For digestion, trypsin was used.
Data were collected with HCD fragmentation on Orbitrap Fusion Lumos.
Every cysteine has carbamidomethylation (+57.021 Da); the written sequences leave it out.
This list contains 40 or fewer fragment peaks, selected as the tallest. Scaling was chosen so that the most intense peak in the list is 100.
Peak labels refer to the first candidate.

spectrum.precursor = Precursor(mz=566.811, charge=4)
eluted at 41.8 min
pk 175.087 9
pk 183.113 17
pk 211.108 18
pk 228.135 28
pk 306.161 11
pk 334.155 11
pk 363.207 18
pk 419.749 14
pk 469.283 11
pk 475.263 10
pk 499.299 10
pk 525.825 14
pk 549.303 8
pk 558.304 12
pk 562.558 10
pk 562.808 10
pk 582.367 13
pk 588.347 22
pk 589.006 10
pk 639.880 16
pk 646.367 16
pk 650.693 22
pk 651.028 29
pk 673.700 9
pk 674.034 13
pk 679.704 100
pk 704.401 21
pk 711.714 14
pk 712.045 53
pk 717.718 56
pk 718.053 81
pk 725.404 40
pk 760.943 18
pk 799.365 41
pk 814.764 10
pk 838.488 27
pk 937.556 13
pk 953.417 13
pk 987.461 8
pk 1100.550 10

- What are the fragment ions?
  y4 (475.263), y5 +L (588.347), y6 +H (725.404), y6²⁺ (363.207), y7 +L (838.488), y7²⁺ (419.749), y8 +V (937.556), y8²⁺ (469.283), y9²⁺ +L (525.825), y10²⁺ +I (582.367), y11²⁺ +D (639.880), y12²⁺ +E (704.401), y13²⁺ +I (760.943), y17³⁺ (650.693), y18³⁺ +S (679.704), y19³⁺ +N (717.718), b2 +LN (228.135), b2-NH3 (211.108), precursor-NH3⁴⁺ (562.558), precursor-NH3⁴⁺ isotope (562.808), y17³⁺ isotope (651.028), y19³⁺ isotope (718.053)

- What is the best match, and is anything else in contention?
  LNSGEDKIEDILVLHLDRGK - 99%

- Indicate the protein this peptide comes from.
  Inositol polyphosphate 5-phosphatase OCRL (OCRL, Q01968, Homo sapiens), residues 646 to 665; it is shared, with other genes numbering 2.

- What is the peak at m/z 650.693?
  At m/z 650.693: y17³⁺, corresponding to the last 17 residues (GEDKIEDILVLHLDRGK), charge 3+.

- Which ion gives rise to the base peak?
  Identity of m/z 679.704: y18³⁺ - the last 18 residues (SGEDKIEDILVLHLDRGK), charge 3+.